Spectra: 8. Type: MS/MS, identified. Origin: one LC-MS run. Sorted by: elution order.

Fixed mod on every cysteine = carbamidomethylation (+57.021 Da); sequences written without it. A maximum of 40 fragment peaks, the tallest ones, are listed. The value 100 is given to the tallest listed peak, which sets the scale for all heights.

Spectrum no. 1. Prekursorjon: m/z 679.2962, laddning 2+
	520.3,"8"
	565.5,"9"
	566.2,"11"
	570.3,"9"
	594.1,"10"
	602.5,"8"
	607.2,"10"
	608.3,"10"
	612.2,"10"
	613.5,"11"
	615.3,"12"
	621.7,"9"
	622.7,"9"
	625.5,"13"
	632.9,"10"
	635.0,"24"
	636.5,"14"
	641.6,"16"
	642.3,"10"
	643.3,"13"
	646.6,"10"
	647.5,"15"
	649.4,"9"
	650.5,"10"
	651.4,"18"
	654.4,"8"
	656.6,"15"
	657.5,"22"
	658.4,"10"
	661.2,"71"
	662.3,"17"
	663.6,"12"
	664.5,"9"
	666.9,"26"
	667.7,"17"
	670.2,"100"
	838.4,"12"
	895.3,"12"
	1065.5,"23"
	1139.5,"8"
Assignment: SYYSHLSGGLGCG (prob. 0.85) / anything else (prob. 0.15)
Modified residues: only the fixed ones
Error: +0.7 ppm
Explained intensity: 25%
Fragment assignments: {"y6": 520.3, "y7": 607.2, "precursor-18^2+": 670.2, "b7": 838.4, "b8": 895.3, "b10": 1065.5}

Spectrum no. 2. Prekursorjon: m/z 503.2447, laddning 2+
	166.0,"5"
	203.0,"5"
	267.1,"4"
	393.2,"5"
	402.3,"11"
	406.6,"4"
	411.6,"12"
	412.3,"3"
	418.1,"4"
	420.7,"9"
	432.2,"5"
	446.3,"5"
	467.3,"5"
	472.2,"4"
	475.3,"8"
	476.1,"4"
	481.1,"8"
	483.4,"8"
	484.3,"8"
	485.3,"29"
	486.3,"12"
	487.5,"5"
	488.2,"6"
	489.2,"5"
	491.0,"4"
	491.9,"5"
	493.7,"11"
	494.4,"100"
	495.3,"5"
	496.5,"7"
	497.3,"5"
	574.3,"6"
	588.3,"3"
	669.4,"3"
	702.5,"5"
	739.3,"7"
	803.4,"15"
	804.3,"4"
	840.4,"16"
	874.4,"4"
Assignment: MATQGHLTF (prob. 0.99)
Modified residues: none
Error: -0.1 ppm
Explained intensity: 55%
Fragment assignments: {"y1": 166.0, "b2": 203.0, "y2": 267.1, "y7^2+": 402.3, "b8^2+": 420.7, "b4": 432.2, "b5-17": 472.2, "b5": 489.2, "precursor-18^2+": 494.4, "y5": 574.3, "y6": 702.5, "b7": 739.3, "y7": 803.4, "y7 13C": 804.3, "b8": 840.4, "y8": 874.4}

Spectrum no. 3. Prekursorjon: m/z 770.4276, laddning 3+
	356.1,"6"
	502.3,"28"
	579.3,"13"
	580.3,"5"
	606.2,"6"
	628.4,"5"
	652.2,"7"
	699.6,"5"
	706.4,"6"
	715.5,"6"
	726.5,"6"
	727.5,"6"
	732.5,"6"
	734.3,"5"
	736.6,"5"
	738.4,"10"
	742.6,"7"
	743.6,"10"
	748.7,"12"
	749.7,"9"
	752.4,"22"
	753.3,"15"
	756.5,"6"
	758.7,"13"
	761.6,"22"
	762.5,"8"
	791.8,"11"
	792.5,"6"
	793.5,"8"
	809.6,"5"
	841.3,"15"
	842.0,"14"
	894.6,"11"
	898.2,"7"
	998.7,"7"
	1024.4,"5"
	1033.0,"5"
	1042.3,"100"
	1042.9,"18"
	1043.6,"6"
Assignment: IISSNIVSGTTTKITTIPM[Oxidation]TSK (prob. 0.99)
Modified residues: oxidation on M19
Error: +2.2 ppm
Explained intensity: 47%
Fragment assignments: {"y5": 579.3, "y5 13C": 580.3, "b6": 628.4, "b13^2+": 652.2, "y14^2+": 748.7, "b15^2+": 758.7, "y15^2+": 791.8, "y7": 793.5, "b16^2+": 809.6, "y16^2+": 841.3, "y8": 894.6, "y17^2+": 898.2, "y19^2+": 998.7, "y20^2+": 1042.3}

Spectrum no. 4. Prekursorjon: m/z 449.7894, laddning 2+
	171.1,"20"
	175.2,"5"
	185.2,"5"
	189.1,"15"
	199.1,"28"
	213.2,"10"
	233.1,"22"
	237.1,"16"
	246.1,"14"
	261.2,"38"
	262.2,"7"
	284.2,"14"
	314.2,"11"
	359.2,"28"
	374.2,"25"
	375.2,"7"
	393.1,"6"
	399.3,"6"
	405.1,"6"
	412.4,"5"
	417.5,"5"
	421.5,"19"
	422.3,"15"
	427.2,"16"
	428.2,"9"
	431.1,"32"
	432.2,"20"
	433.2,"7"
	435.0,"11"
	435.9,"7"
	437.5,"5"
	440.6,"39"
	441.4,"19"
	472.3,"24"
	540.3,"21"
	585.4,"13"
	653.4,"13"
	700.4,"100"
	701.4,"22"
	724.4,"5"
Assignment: VVDLLLAR (prob. 0.99)
Modified residues: none
Error: -0.6 ppm
Explained intensity: 53%
Fragment assignments: {"a2": 171.1, "y1": 175.2, "b2": 199.1, "y2": 246.1, "b3": 314.2, "y3": 359.2, "a4": 399.3, "b4": 427.2, "precursor-18^2+": 440.6, "y4": 472.3, "b5": 540.3, "y5": 585.4, "b6": 653.4, "y6": 700.4, "y6 13C": 701.4, "b7": 724.4}

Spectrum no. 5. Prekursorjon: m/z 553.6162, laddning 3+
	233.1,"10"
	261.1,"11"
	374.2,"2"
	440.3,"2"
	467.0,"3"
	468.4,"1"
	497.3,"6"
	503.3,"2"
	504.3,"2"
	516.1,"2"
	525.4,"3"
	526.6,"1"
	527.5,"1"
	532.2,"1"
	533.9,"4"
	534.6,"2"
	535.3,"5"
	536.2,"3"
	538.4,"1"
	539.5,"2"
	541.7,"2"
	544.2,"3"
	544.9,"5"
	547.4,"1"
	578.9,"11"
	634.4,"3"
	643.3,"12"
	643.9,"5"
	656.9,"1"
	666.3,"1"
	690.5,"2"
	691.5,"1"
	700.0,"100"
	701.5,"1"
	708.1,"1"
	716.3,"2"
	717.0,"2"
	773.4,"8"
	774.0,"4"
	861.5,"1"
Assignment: LFLEYGFVSVHNPH (prob. 0.99)
Modified residues: none
Error: +0.9 ppm
Explained intensity: 72%
Fragment assignments: {"a2": 233.1, "b2": 261.1, "y12^3+": 467.0, "y9^2+": 497.3, "b4": 503.3, "y10^2+": 578.9, "y11-18^2+": 634.4, "y11^2+": 643.3, "y12^2+": 700.0, "y13^2+": 773.4}

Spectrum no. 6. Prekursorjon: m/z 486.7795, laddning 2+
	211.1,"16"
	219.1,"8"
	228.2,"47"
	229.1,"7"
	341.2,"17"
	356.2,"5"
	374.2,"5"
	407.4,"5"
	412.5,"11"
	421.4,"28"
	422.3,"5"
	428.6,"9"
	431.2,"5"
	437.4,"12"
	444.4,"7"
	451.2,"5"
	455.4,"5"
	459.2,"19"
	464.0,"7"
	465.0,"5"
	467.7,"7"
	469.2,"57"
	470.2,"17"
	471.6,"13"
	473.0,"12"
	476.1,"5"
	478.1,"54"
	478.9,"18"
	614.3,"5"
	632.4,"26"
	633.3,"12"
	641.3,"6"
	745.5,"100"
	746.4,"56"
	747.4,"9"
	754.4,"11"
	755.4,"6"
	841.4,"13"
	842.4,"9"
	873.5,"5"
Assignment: VQLYHLSL (prob. 0.99)
Modified residues: none
Error: +0.4 ppm
Explained intensity: 74%
Fragment assignments: {"b2-17": 211.1, "y2": 219.1, "b2": 228.2, "b3": 341.2, "b7^2+": 421.4, "y7^2+": 437.4, "y4": 469.2, "y4 13C": 470.2, "precursor-18^2+": 478.1, "y5-18": 614.3, "y5": 632.4, "y5 13C": 633.3, "b5": 641.3, "y6": 745.5, "y6 13C": 746.4, "b6": 754.4, "b6 13C": 755.4, "b7": 841.4, "y7": 873.5}

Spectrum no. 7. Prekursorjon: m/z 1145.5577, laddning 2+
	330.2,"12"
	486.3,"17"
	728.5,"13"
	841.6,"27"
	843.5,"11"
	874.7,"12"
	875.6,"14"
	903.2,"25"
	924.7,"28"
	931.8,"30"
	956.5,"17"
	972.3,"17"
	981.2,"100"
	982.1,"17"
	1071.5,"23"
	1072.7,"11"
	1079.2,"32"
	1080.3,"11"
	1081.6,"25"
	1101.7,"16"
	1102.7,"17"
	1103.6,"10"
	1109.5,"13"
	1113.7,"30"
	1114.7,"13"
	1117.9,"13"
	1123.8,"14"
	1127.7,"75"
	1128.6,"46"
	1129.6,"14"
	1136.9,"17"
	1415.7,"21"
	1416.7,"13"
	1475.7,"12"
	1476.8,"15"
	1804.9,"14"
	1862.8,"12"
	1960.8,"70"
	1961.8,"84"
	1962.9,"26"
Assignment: ISGLDPHQQYYIAM[Oxidation]DIVPVD (prob. 0.90)
Modified residues: oxidation on M14
Error: +0.9 ppm
Explained intensity: 44%
Fragment assignments: {"y3": 330.2, "b5": 486.3, "y8": 875.6, "y15^2+": 903.2, "b16^2+": 931.8, "b17^2+": 981.2, "b19^2+": 1079.2, "b12": 1415.7, "b12 13C": 1416.7, "y15": 1804.9, "b17": 1960.8, "b17 13C": 1961.8}

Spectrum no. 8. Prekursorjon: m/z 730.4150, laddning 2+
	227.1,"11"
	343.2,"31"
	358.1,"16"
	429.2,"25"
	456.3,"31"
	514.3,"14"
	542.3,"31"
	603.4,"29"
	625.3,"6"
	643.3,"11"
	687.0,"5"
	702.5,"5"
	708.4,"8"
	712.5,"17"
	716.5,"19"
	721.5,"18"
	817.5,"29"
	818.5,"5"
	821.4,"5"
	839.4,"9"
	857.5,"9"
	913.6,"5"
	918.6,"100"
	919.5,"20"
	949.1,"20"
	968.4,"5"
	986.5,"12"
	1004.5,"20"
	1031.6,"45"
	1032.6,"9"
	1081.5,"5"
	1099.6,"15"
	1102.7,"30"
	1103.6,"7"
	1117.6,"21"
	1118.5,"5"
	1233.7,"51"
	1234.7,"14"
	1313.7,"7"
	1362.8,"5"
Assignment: PEMAITTLFLPVK (prob. 0.99)
Modified residues: none
Error: -0.1 ppm
Explained intensity: 90%
Fragment assignments: {"b2": 227.1, "y3": 343.2, "b3": 358.1, "b4": 429.2, "y4": 456.3, "a5": 514.3, "b5": 542.3, "y5": 603.4, "b6-18": 625.3, "b6": 643.3, "y6": 716.5, "precursor-18^2+": 721.5, "y7": 817.5, "y7 13C": 818.5, "b8-18": 839.4, "b8": 857.5, "y8": 918.6, "y8 13C": 919.5, "b9-18": 986.5, "b9": 1004.5, "y9": 1031.6, "y9 13C": 1032.6, "b10-18": 1099.6, "y10": 1102.7, "y10 13C": 1103.6, "b10": 1117.6, "b10 13C": 1118.5, "y11": 1233.7, "y11 13C": 1234.7, "b12": 1313.7, "y12": 1362.8}

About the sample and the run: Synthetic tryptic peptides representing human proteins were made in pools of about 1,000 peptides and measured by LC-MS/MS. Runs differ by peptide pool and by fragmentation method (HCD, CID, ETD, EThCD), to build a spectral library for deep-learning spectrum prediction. Recorded for this sample: run type: standard; material: synthetic tryptic peptide pool. Recorded with CID fragmentation (instrument: Orbitrap Fusion ETD). Fragment tolerance: 0.5 m/z. These are synthetic peptides, not a digest.